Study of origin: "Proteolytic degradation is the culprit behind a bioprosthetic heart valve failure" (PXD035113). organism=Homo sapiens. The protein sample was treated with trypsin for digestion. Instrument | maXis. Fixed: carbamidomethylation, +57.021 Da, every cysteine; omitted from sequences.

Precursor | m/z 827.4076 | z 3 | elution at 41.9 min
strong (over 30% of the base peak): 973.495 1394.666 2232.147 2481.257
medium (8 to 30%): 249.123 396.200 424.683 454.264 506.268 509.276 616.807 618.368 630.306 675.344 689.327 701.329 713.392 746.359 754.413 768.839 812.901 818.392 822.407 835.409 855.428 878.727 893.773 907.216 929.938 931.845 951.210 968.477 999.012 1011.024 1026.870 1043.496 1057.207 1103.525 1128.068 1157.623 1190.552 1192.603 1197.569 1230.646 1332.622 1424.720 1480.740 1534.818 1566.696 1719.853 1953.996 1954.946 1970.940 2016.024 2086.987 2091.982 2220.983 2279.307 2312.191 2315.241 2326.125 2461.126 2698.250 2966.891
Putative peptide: TFFIIHGWTM[+15.9949]SGIFENWLHK
Probability: 90%
PTMs: oxidation on M10; Elemental formula: C120H166N28O28S; Monoisotopic mass: 2479.2147 Da; Cleavages seen: 7 of 19; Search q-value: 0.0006; Organism: Homo sapiens
What each peak is: b2 = 249.12; b4 = 509.28; b10-H2O++ = 616.81; y11++ = 689.33; y15++ = 929.94; y7 = 973.50; y10 = 1230.65; b12 = 1394.67; b15-CH4SO = 1719.85; y16-NH3 = 1954.95; y18 = 2232.15